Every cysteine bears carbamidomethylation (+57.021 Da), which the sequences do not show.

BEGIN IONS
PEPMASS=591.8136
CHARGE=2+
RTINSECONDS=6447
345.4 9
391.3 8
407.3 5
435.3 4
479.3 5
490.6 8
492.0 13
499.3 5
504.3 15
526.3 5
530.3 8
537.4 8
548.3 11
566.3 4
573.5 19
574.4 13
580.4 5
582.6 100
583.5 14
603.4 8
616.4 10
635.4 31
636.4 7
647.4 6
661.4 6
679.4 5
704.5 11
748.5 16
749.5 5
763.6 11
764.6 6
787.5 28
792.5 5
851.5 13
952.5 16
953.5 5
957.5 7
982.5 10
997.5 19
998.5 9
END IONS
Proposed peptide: SLMFTVITDR
Reliability: 0.99
PTMs: none | Monoisotopic mass: 1181.6114 Da | Bond coverage: 7 of 9 | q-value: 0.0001 | Protein: ZP domain-containing protein (A0A8W8M1E1) | Protein positions: 142-151 | Species: Magallana gigas
Interpreted peaks: 391.3 = y3, 479.3 = b4, 492.0 = y8++, 504.3 = y4, 548.3 = y9++, 580.4 = b5, 582.6 = precursor-H2O++, 603.4 = y5, 661.4 = b6-H2O, 679.4 = b6, 704.5 = y6, 792.5 = b7, 851.5 = y7, 982.5 = y8

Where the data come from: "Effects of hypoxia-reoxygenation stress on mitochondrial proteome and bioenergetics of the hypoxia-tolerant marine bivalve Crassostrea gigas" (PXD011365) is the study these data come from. Source species: Magallana gigas. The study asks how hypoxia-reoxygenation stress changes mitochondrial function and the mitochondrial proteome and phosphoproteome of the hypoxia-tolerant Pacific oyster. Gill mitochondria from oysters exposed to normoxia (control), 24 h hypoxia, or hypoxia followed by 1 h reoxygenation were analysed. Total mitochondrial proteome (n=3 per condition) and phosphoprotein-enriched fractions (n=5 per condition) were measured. Recorded for this sample: material: gill mitochondria; extract: phosphoprotein-enriched mitochondrial proteins. Protein digestion was performed with trypsin. The experiment used CID for fragmentation. MS2 resolution: low (0.5 m/z tolerance).